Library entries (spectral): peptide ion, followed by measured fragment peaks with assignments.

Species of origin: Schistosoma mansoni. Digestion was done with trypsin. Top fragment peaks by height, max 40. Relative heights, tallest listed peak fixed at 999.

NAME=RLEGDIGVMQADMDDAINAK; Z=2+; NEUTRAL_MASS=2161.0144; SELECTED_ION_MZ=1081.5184
No.	mz	Relative intensity	label
1	200.14	87	y2-H2O
2	218.15	256	y2
3	270.15	66
4	302.10	76	int EGD
5	315.17	359	y3-NH3
6	332.19	708	y3
7	399.24	215	b3
8	445.28	149	y4
9	446.17	94	int MQAD
10	516.31	309	y5
11	548.17	93
12	571.28	990	b5
13	631.34	213	y6
14	684.37	176	b6
15	741.39	173	b7
16	807.26	63
17	812.46	240	a8
18	840.46	999	b8
19	877.41	211	y8
20	943.50	128	a9
21	971.50	528	b9
22	1073.50	89
23	1099.56	429	b10
24	1142.59	110	a11
25	1170.60	322	b11
26	1268.59	137	b12-NH3
27	1285.62	945	b12
28	1287.62	141
29	1416.66	116	b13
30	1531.68	502	b14
31	1591.73	144
32	1605.48	94
33	1628.69	83	b15-H2O
34	1646.71	948	b15
35	1717.74	286	b16
36	1802.84	519	a17
37	1830.82	237
38	1830.85	195	b17
39	1944.88	64	b18
40	3209.51	221
//
Match probability: 0.99

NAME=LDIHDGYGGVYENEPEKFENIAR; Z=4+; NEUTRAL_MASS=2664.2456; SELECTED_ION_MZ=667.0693
No.	mz	Relative intensity	label
1	199.11	38	int EP-CO
2	216.10	40	int EN-CO
3	226.08	57	int EN-H2O
4	227.10	64	int EP
5	240.13	35	b4++
6	244.09	64	int EN
7	246.16	55	y2
8	253.09	32	int HD
9	265.12	121	int YE-CO
10	293.11	117	int YE
11	355.20	52	int PEK
12	366.18	47	int DIH
13	407.16	62	int YEN
14	473.28	114	y4
15	479.26	46	b4
16	594.29	56	b5
17	602.33	165	y5
18	651.31	41	b6
19	673.84	67	y11++
20	700.30	43
21	749.39	442	y6
22	786.38	52	a7
23	814.37	57	b7
24	815.32	93
25	871.40	52	b8
26	877.49	205	y7
27	900.42	66	a9
28	928.42	543	b9
29	999.49	105	a10
30	1006.53	113	y8
31	1027.48	252	b10
32	1086.56	35	y9-NH3
33	1103.58	999	y9
34	1232.62	60	y10
35	1346.67	31	y11
36	1457.69	33	y12-H2O
37	1475.72	108	y12
38	1591.33	37
39	1591.61	53
40	1638.78	220	y13
//
Match probability: 0.98

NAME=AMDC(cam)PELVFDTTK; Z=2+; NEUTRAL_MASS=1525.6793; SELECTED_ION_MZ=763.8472
No.	mz	Relative intensity	label
1	110.07	52
2	120.08	46	immonium F
3	127.09	404
4	129.10	77	y1-H2O
5	130.09	51	y1-NH3
6	133.04	139	immonium C(cam)
7	133.06	210
8	147.11	85	y1
9	175.09	408	a2
10	175.12	35
11	198.87	48
12	199.11	40	int PE-CO
13	203.08	278	b2
14	227.10	130	int PE
15	247.07	109	int MD
16	248.07	38	int DC(cam)-CO
17	248.16	66	y2
18	276.06	95	int DC(cam)
19	318.11	226	b3
20	335.14	128
21	340.19	202	int PEL
22	349.21	129	y3
23	387.13	49	int C(cam)PE
24	407.11	45	int MDC(cam)
25	411.26	46
26	439.25	74	int PELV
27	464.24	135	y4
28	508.28	35
29	593.29	49	y5-H2O
30	611.30	408	y5
31	701.35	76	int PELVFD
32	704.40	68
33	710.37	230	y6
34	823.46	262	y7
35	952.50	155	y8
36	1013.53	39
37	1031.54	78	y9-H2O
38	1049.55	999	y9
39	1209.58	89	y10
40	1324.60	162	y11
//
Match probability: 0.99

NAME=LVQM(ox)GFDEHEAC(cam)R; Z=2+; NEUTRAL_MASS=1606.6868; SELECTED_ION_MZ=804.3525
No.	mz	Relative intensity	label
1	120.08	86	immonium F
2	129.10	268
3	130.09	106
4	136.08	156
5	147.11	161
6	171.08	138
7	175.12	369	y1
8	185.16	199	a2
9	201.12	124
10	213.16	95	b2
11	215.14	80
12	226.12	67
13	228.13	86
14	272.12	127
15	276.10	118
16	300.12	208
17	315.18	71
18	341.22	92	b3
19	406.18	160	y3
20	535.23	120	y4
21	555.32	73
22	612.35	107
23	663.65	87
24	672.28	225	y5
25	679.13	146
26	705.24	77
27	713.89	91
28	748.59	80
29	780.43	136
30	783.32	78	y6-H2O
31	801.33	420	y6
32	837.45	280
33	916.35	162	y7
34	1089.57	329
35	1120.45	459	y9
36	1165.59	999
37	1203.48	218	y10-CH4SO
38	1313.52	296
39	1361.62	76
40	1377.53	154	y11-H2O
//
Match probability: 0.99